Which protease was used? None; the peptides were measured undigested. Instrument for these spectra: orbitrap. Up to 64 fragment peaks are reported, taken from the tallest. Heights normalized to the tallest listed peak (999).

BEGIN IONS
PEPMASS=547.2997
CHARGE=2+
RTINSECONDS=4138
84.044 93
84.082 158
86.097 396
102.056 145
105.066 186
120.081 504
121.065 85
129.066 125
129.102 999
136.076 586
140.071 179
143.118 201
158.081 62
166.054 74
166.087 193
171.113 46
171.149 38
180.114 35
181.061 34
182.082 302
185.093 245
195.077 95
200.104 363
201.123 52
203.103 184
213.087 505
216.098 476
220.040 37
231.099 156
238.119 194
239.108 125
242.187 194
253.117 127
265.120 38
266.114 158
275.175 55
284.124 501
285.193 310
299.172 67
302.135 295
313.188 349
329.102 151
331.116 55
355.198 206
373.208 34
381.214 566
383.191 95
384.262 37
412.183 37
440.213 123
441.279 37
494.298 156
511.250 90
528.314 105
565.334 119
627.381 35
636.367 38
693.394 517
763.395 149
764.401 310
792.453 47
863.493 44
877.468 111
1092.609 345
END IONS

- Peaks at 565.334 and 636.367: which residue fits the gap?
  The gap amounts to 71.033; the matching residue is alanine (A) at residue mass 71.037.

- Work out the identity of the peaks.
  immonium E-H2O at 84.044; immonium K-NH3 at 84.082; immonium L/I at 86.097; a1+ at 102.056; immonium F at 120.081; y1+ at 166.087; GAA internal at 200.104; a2+ at 203.103; b2-H2O+ at 213.087; b2+ at 231.099; y2+ at 253.117; b3-H2O+ at 284.124; AVGA internal at 299.172; b3+ at 302.135; GAAI internal at 313.188; y3+ at 381.214; b4-H2O+ at 383.191; AAIK internal at 384.262; b5-H2O+ at 440.213; y4+ at 494.298; b6-H2O+ at 511.250; y5+ at 565.334; y6+ at 636.367; y7+ at 693.394; y9+ at 863.493

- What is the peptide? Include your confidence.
  1) ETAVGAAIKSF	high, 99%

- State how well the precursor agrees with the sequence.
  From the calculated m/z, 547.2980, an error of +3.0 ppm follows.

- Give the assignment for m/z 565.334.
  The annotation at m/z 565.334 is y5+, which stands for the last 5 residues (AIKSF), charge 1+.